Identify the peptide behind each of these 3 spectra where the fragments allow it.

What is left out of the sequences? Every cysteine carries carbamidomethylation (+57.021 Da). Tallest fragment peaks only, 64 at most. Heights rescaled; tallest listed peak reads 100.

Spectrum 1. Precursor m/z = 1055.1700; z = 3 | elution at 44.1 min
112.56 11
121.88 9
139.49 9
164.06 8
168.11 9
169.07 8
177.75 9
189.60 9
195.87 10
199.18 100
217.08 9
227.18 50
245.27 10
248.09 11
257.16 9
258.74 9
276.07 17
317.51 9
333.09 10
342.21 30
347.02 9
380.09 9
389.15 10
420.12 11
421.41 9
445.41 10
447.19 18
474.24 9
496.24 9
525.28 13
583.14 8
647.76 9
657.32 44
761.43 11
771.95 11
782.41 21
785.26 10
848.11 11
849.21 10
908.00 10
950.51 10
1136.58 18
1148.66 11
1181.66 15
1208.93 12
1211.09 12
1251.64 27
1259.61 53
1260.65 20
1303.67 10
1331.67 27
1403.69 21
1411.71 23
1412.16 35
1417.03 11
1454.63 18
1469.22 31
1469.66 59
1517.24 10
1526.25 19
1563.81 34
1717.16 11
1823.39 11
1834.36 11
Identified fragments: y2 = 248.09 | y4 = 447.19 | y6 = 657.32 | y20 2+ = 1211.09 | y21 2+ = 1259.61 | b2 = 227.18 | b3 = 342.21 | a2 = 199.18 | int(DCG) = 333.09 | int(LDC) = 389.15 | int(DCGS) = 420.12
Match: ILDCGSPDIEVHTYPFGWYQKPIAQN[Deamidated]N
Confidence: 0.65
Next best: ILDCGSPDIEVHTYPFGWYQKPIAQNN[Deamidated] (0.20)

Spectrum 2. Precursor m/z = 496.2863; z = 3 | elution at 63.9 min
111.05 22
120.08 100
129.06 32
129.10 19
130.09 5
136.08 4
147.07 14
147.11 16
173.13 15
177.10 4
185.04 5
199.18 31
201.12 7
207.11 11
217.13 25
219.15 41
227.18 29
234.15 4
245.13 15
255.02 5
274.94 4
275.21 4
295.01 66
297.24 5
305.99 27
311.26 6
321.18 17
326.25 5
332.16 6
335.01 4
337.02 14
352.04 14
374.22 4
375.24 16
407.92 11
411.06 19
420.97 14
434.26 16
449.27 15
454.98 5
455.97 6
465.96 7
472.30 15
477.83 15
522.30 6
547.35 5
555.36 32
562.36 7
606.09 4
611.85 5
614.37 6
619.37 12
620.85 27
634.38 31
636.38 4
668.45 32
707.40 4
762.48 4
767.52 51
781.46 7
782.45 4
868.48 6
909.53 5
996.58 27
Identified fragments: y1 = 147.11 | y2 = 234.15 | y3 = 321.18 | y4 = 434.26 | y5 = 547.35 | y6 = 634.38 | y7 = 781.46 | y8 = 868.48 | b3 = 375.24 | b4 = 472.30 | b5 = 619.37 | y1-H2O = 129.10 | y1-NH3 = 130.09 | int(PFS) = 332.16 | immonium F = 120.08
Match: KFVPFSFSLLSSK
Confidence: 0.99
Next best: none in contention
Bonds covered: 10 of 12

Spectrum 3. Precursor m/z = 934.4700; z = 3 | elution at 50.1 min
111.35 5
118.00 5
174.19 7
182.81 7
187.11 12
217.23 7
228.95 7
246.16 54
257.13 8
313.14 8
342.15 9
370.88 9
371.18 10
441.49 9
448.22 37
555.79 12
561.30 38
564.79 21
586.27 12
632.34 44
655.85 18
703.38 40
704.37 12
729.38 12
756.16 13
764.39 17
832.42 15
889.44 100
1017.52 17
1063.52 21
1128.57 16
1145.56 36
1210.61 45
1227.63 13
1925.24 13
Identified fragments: y2 = 246.16 | y4 = 448.22 | y5 = 561.30 | y6 = 632.34 | y7 = 703.38 | y8 = 832.42 | y9 = 889.44 | y11 = 1145.56 | b12-NH3 2+ = 655.85 | int(QQ) = 257.13
Match: KCQ[Deamidated]RAKLEAAVAEAEQQGEAALSDAR
Confidence: 0.85
Next best: none in contention
Bonds covered: 8 of 25

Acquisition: The biological source of the sample is Homo sapiens. Fragmentation | HCD.